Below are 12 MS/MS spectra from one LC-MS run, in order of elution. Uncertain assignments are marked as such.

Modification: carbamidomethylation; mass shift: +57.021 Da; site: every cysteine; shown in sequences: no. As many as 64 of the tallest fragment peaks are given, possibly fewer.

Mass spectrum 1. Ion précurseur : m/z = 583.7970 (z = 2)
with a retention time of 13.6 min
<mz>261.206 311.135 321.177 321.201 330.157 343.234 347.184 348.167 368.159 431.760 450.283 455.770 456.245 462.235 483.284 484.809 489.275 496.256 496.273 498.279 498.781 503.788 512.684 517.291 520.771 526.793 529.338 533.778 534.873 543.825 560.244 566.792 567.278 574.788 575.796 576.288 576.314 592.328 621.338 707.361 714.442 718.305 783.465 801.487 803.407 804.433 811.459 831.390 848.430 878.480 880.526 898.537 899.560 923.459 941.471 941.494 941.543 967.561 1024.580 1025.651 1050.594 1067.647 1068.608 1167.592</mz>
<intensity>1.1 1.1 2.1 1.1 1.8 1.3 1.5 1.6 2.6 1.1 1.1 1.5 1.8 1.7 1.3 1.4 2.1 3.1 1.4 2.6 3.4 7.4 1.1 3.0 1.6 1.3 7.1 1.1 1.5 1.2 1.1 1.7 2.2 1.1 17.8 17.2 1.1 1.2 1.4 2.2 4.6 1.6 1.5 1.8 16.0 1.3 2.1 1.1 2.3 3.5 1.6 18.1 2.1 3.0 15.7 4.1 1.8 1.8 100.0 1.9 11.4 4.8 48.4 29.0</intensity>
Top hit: TS[+79.9663]PSGKPATLK (60%); or T[+79.9663]SPSGKPATLK (25%)
Assigned peaks for the leading candidate:
y3-18 343.234
b7(2+) 368.159
y5 529.338
prec-18(2+) 574.788
y8 801.487
y9-18 880.526
y9 898.537
y10-98 967.561

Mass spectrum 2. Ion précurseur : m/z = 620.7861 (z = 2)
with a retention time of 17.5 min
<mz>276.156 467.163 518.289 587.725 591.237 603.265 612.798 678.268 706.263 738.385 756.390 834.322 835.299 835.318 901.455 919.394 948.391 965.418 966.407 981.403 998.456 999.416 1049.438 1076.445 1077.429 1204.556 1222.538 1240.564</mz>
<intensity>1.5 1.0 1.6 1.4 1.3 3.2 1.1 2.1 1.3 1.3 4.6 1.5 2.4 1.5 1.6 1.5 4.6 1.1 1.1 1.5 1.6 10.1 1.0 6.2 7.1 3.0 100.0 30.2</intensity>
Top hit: QIY[+79.9663]HTELEK (99%)
Assigned peaks:
y2 276.156
b3-18 467.163
y4 518.289
b5-17 706.263
y6-18 738.385
y6 756.390
b6-18 834.322
b6-17 835.299
b6-18 M+1 835.318
b7-17 948.391
b7 965.418
y7-18 981.403
y7 999.416
b8-18 1076.445
b8-17 1077.429
prec 1240.564

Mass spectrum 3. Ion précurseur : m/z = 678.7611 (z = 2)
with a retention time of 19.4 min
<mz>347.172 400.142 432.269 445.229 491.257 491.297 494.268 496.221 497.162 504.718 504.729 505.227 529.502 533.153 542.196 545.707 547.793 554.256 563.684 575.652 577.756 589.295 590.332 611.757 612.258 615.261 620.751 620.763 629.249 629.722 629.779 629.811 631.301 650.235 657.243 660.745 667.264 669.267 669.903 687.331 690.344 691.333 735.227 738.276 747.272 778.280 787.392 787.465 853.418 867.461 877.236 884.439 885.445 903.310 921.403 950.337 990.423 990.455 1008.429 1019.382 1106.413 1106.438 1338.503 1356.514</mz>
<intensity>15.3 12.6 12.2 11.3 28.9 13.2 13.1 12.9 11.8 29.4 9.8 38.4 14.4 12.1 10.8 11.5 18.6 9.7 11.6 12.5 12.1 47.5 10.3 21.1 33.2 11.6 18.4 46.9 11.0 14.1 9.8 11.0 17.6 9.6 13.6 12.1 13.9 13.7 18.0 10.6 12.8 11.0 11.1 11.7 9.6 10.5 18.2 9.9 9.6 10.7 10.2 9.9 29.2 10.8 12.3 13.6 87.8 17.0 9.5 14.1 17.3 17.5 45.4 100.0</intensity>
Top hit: SYSS[+79.9663]GGEDGYVR (90%)
Assigned peaks:
y4 494.268
y10-98(2+) 504.718
prec-98(2+) 629.779
b7-98 650.235
y9-98 921.403
y10-98 1008.429
y9 1019.382
y10 1106.413
prec 1356.514

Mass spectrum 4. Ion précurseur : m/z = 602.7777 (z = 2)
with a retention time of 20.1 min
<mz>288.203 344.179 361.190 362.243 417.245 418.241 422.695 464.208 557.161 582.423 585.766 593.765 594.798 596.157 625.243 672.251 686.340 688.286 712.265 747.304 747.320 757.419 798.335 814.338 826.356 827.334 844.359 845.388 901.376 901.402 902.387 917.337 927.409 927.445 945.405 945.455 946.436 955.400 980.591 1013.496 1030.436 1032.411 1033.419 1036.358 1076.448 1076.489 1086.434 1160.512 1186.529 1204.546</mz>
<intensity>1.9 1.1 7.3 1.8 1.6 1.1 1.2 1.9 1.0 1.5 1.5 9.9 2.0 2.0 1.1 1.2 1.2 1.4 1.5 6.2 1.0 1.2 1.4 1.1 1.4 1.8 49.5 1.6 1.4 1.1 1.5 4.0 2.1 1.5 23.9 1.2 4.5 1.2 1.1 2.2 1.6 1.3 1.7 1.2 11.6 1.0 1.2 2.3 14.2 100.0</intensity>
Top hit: KMTPSY[+79.9663]EIR (99%)
Assigned peaks:
y2 288.203
b3 361.190
y3 417.245
internal PSY[+79.9663]E 557.161
prec-18(2+) 593.765
y5 747.304
y6-18 826.356
y6-17 827.334
y6 844.359
b7 917.337
y7 945.405
b8 1030.436
y8 1076.448
prec 1204.546

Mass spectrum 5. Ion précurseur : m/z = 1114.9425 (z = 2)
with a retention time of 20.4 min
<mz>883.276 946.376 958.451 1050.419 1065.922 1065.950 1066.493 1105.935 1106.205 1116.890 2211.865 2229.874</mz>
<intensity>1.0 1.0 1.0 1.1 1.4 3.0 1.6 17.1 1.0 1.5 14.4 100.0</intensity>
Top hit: EEEEPMDTSSVTHTEHY[+79.9663]K (15%); or EEEEPMDTSS[+79.9663]VTHTEHYK (10%); or EEEEPMDTS[+79.9663]SVTHTEHYK (10%); or EEEEPMDTSSVTHT[+79.9663]EHYK (10%)
Assigned peaks for the leading candidate:
y17(2+) 1050.419
prec-98(2+) 1065.950
prec-18(2+) 1105.935

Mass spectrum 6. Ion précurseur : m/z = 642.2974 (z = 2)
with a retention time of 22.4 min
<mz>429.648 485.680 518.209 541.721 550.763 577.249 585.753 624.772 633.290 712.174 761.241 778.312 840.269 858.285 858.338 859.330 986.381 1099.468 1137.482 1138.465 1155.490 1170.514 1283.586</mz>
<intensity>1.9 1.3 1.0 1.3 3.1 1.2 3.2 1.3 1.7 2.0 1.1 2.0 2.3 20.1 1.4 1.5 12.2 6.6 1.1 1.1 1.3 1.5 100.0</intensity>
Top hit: LAIKPY[+79.9663]Y[+79.9663]QK (99%)
Assigned peaks:
y5(2+) 429.648
y3 518.209
y7-17(2+) 541.721
y8-17(2+) 577.249
y8(2+) 585.753
prec-18(2+) 633.290
y4 761.241
y5 858.285
y6 986.381
y7 1099.468
b8 1137.482
y8 1170.514
prec 1283.586

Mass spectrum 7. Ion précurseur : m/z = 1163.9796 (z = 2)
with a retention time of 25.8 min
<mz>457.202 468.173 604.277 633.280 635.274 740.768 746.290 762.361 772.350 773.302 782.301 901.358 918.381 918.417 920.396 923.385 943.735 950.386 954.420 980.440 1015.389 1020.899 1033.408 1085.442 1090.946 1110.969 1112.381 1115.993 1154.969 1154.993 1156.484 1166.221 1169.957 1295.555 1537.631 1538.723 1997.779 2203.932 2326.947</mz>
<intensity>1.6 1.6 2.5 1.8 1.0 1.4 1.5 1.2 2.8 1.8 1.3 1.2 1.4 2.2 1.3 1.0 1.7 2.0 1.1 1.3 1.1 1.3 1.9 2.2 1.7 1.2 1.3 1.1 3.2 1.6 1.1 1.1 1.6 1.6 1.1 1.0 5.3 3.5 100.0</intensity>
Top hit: ASQSETSVCSGSLDGVEY[+79.9663]SQR (40%); or ASQSETSVCSGSLDGVEYS[+79.9663]QR (20%)
Assigned peaks for the leading candidate:
b8-18 772.350
y7-17 901.358
y7 918.381
b9 950.386
y8-18 1015.389
y18(2+) 1020.899
y8 1033.408
prec-18(2+) 1154.969
prec 2326.947

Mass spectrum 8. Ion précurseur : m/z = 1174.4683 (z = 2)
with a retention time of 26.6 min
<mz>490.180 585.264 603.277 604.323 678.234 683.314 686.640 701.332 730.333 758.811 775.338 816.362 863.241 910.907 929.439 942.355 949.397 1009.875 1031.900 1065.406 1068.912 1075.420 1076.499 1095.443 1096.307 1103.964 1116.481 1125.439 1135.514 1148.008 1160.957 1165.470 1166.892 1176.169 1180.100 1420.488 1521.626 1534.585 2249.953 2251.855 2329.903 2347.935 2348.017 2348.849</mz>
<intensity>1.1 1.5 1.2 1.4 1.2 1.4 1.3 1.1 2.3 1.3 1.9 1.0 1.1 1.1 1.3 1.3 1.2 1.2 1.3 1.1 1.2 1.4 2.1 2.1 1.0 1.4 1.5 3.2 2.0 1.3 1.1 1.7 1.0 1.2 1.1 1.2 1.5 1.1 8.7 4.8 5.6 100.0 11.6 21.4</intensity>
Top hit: SLSNSNPDISGT[+79.9663]PTS[+79.9663]PDDEVR (25%); or SLSNSNPDIS[+79.9663]GTPTS[+79.9663]PDDEVR (20%)
Assigned peaks for the leading candidate:
b6-18 585.264
b6 603.277
y6 730.333
y19-18(2+) 1065.406
y9 1095.443
prec-18(2+) 1165.470
y12 1420.488
prec 2347.935

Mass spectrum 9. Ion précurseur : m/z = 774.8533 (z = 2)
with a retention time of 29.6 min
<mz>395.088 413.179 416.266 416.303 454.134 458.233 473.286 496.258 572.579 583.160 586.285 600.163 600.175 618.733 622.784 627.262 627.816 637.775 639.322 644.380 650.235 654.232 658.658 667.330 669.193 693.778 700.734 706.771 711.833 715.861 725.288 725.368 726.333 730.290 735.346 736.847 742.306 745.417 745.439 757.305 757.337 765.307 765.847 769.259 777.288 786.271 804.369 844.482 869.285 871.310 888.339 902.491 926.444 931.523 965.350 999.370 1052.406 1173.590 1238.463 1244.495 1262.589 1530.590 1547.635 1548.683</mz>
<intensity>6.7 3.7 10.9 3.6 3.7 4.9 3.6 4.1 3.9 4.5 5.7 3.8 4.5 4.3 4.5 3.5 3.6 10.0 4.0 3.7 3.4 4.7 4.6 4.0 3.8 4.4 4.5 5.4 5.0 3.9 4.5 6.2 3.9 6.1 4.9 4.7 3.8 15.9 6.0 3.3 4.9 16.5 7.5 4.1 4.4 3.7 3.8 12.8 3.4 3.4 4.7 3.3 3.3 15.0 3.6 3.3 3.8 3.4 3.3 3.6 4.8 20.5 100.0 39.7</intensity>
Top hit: ESASY[+79.9663]SVTEVQLR (40%); or ESAS[+79.9663]YSVTEVQLR (35%); or ES[+79.9663]ASYSVTEVQLR (15%)
Assigned peaks for the leading candidate:
y3 416.266
b5-18 600.175
y10-17(2+) 622.784
y5 644.380
y6 745.417
prec-18(2+) 765.847
b7-18 786.271
y7 844.482
y8 931.523
b11-17 1244.495

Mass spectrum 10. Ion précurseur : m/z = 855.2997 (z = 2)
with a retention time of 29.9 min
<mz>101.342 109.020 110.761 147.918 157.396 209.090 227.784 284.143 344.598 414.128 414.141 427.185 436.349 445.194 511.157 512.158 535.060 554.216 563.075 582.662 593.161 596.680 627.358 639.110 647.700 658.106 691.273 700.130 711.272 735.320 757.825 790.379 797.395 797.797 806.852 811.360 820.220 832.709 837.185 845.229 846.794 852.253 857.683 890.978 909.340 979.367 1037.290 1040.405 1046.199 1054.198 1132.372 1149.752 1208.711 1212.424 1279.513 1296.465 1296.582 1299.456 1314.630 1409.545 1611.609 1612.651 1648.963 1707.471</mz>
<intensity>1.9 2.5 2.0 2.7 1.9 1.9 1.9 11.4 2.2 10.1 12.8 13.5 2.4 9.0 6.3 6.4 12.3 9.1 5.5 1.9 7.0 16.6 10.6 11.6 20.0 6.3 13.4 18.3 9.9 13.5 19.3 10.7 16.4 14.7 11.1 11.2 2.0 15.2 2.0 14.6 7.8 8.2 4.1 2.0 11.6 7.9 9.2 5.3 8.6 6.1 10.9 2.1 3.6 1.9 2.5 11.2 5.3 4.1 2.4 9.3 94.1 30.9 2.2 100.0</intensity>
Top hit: KSTYFS[+79.9663]DEEELS[+79.9663]D (55%); or KSTY[+79.9663]FSDEEELS[+79.9663]D (15%); or KS[+79.9663]TYFSDEEELS[+79.9663]D (10%); or KST[+79.9663]YFSDEEELS[+79.9663]D (5%)
Assigned peaks for the leading candidate:
y3 414.128
y4-98 445.194
b7-98 811.360
prec-17(2+) 846.794
b7 909.340
y9-98 1132.372
b10 1296.465
b11 1409.545

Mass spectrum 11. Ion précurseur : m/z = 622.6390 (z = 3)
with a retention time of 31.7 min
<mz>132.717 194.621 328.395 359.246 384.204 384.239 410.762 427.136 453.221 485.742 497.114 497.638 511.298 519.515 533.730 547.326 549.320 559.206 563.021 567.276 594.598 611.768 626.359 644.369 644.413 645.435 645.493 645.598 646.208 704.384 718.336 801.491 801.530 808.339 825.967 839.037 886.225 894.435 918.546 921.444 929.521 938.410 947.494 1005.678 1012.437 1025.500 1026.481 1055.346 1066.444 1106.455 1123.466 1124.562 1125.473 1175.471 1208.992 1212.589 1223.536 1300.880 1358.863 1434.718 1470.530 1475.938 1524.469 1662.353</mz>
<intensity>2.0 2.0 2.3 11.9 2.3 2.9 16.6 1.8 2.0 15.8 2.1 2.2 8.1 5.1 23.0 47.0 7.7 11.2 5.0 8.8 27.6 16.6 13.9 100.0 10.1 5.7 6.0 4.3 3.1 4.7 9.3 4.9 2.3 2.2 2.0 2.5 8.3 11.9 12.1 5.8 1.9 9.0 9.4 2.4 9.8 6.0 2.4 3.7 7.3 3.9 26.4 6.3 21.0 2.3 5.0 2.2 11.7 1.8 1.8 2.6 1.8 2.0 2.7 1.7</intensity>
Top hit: IRLES[+79.9663]EEEGVPSTAIR (90%)
Assigned peaks:
y3 359.246
b8(2+) 533.730
y5 547.326
b10(2+) 611.768
y6-18 626.359
y6 644.369
y9 929.521
b9-98 1025.500
b8 1066.444
b9-17 1106.455
b9 1123.466
b10-98 1124.562

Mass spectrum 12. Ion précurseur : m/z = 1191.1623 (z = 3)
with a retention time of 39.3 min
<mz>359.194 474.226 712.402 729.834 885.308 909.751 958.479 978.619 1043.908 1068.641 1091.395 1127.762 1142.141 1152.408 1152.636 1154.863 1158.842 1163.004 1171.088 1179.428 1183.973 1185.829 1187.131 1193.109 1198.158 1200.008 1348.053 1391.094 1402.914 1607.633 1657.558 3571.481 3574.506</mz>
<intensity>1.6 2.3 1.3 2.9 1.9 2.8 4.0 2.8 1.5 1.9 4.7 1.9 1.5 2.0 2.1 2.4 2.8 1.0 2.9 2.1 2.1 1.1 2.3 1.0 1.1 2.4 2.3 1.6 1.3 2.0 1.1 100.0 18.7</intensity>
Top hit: M[+15.9949]LPHAPGVQMQAIPEDAIPEES[+79.9663]GDEDEDDPDK (40%); or MLPHAPGVQM[+15.9949]QAIPEDAIPEES[+79.9663]GDEDEDDPDK (20%)
Assigned peaks for the leading candidate:
y3 359.194
y4 474.226
y15(2+) 885.308
b18(2+) 958.479
y19(2+) 1091.395
y29(2+) 1607.633
prec 3571.481

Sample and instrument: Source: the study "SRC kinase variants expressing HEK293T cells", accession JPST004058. organism=Homo sapiens. Recorded for this sample: strain: HEK293T; material: cell lysate; extract: TiO2 phosphopeptide enrichment. For digestion, trypsin was used.